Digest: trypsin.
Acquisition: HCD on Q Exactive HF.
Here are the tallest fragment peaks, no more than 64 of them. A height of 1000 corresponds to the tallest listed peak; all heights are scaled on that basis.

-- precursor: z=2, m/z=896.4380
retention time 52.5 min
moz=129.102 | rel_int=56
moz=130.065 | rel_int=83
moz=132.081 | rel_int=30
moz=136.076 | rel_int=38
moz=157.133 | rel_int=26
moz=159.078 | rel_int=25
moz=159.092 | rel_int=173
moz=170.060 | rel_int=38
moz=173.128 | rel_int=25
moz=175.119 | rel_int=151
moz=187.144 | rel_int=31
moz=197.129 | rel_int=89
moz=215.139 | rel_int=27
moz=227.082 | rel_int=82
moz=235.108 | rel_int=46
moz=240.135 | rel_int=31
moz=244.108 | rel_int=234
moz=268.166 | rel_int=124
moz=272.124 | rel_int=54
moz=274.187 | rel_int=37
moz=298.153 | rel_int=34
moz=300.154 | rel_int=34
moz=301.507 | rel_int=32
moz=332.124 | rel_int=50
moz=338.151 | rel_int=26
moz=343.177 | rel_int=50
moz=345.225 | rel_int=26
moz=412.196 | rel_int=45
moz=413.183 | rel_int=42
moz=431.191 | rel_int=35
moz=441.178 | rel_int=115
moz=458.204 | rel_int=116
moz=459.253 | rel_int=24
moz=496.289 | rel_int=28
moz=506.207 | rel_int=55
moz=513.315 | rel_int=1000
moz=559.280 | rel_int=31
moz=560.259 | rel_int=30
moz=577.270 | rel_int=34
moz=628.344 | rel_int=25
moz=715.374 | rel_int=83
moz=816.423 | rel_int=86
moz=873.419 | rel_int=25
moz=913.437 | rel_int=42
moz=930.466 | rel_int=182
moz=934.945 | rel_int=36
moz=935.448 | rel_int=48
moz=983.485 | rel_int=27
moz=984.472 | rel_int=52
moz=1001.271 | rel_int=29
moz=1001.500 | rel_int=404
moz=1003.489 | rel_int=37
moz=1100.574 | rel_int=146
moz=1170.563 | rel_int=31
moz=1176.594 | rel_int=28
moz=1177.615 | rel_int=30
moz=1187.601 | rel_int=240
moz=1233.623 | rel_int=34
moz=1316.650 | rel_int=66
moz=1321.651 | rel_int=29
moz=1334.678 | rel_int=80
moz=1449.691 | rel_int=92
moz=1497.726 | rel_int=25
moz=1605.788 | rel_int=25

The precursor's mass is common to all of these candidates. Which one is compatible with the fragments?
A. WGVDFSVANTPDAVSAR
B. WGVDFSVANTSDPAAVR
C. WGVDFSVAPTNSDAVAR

Answer: B
Matching the b and y ions to the spectrum gives 13 for A, 17 for B and 12 for C.

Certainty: high
Peak labels:
159.092  Imm-W
175.119  y1
235.108  internal FS
240.135  internal PAA
244.108  b2
272.124  internal GVD
274.187  y2
343.177  b3
345.225  y3
458.204  b4
496.289  y5-NH3
513.315  y5
628.344  y6
715.374  y7
816.423  y8
913.437  y9-NH3
930.466  y9
983.485  y10-H2O
984.472  y10-NH3
1001.500  y10
1100.574  y11
1187.601  y12
1316.650  y13-H2O
1334.678  y13
1449.691  y14
1605.788  y16